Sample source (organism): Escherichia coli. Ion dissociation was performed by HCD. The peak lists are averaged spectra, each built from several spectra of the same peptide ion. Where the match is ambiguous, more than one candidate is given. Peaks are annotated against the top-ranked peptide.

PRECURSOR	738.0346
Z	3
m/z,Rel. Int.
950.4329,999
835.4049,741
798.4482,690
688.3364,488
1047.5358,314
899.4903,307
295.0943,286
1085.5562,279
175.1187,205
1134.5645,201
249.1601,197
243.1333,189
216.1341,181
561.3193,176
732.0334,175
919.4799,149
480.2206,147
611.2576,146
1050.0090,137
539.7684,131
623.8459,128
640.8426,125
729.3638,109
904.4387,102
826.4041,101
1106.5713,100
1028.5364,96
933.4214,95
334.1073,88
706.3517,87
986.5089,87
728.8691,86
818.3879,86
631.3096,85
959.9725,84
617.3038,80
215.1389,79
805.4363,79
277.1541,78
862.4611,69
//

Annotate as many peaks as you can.
y1+ = 175.1187, y6+ = 631.3096, y7+ = 688.3364, y8+ = 835.4049, y9+ = 950.4329, y10++ = 539.7684, y16++ = 826.4041, y17++ = 904.4387, y19++ = 1050.0090, b2+ = 277.1541, b4+ = 561.3193, b6+ = 805.4363, b7+ = 862.4611, b8+ = 919.4799, b9+ = 1047.5358, b10+ = 1134.5645, y8-NH3+ = 818.3879, y18-NH3++ = 959.9725, a2+ = 249.1601, a10+ = 1106.5713, precursor-H2O+++ = 732.0334, internal SK = 216.1341

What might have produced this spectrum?
IYQRPFGGQSKN(deam)FGGEQAAR
Probability correct: 99%
Could also be: -

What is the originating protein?
Succinate dehydrogenase flavoprotein subunit (sdhA, P0AC41), residues 114 to 133.